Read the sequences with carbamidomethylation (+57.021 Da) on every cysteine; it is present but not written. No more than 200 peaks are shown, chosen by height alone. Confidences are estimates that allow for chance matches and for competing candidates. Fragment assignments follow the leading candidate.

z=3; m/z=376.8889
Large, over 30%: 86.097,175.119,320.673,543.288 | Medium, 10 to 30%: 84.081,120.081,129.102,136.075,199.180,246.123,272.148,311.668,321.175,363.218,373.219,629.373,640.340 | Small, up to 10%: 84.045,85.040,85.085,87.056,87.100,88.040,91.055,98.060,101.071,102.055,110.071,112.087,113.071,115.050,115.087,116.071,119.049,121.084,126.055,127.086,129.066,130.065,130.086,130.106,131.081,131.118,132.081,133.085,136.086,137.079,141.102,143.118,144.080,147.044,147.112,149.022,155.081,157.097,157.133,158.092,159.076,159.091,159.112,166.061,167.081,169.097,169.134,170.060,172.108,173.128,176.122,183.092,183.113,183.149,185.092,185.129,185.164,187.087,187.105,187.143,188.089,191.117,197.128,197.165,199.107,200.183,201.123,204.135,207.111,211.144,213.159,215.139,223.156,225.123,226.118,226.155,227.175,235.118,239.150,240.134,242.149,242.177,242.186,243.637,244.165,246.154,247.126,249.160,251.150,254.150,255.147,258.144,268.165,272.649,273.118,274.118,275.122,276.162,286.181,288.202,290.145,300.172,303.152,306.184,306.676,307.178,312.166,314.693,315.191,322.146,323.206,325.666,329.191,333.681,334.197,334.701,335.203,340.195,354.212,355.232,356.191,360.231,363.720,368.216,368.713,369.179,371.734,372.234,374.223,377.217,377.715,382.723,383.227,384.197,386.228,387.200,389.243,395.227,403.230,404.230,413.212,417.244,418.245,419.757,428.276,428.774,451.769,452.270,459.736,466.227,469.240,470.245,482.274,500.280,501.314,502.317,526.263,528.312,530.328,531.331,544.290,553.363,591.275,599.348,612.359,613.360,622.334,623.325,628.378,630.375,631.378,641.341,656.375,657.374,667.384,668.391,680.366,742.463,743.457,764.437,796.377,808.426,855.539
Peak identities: 175.119 -> y1 +R | 276.162 -> y2 +T | 373.219 -> y3 +P | 501.314 -> y4 +K | 629.373 -> y5 +Q | 742.463 -> y6 +L | 371.734 -> y6++ | 855.539 -> y7 +L | 428.276 -> y7++ | 274.118 -> b2 +SW | 387.200 -> b3 +L | 500.280 -> b4 +L | 158.092 -> y1-NH3 | 356.191 -> y3-NH3 | 306.184 -> y5-H2O++ | 306.676 -> y5-NH3++ | 363.218 -> y6-NH3++ | 419.757 -> y7-NH3++ | 482.274 -> b4-H2O | 246.123 -> a2 | 354.212 -> internal QKP | 355.232 -> internal LLQ | 84.045 -> Imm-Q-NH3 | 84.081 -> Imm-K-NH3 | 86.097 -> Imm-L/I | 101.071 -> Imm-Q | 112.087 -> Imm-R-NH3 | 159.091 -> Imm-W | 85.085 -> Imm-K-NH3 isotope | 87.100 -> Imm-L/I isotope | 176.122 -> y1 isotope | 247.126 -> a2 isotope | 275.122 -> b2 isotope | 307.178 -> y5-NH3++ isotope | 363.720 -> y6-NH3++ isotope | 372.234 -> y6++ isotope | 374.223 -> y3 isotope | 428.774 -> y7++ isotope | 502.317 -> y4 isotope | 630.375 -> y5 isotope | 631.378 -> y5 2nd isotope
Peptide: SWLLQKPTR (prob. 99%)
Modified residues: none
Precursor mass error: -0.2 ppm
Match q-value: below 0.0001
Precursor neutral mass: 1127.645 Da
Residues whose order the peaks leave open: S1-W2

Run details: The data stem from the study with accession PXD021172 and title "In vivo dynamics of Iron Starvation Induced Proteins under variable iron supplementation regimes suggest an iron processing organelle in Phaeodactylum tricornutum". Species sampled: Phaeodactylum tricornutum. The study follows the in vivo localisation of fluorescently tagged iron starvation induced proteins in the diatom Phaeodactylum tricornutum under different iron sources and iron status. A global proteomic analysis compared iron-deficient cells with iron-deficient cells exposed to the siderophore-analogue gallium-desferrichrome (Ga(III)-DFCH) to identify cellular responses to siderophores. Sample details: material: cells. Protease for the digest: trypsin. The peptides were measured on Q Exactive Plus.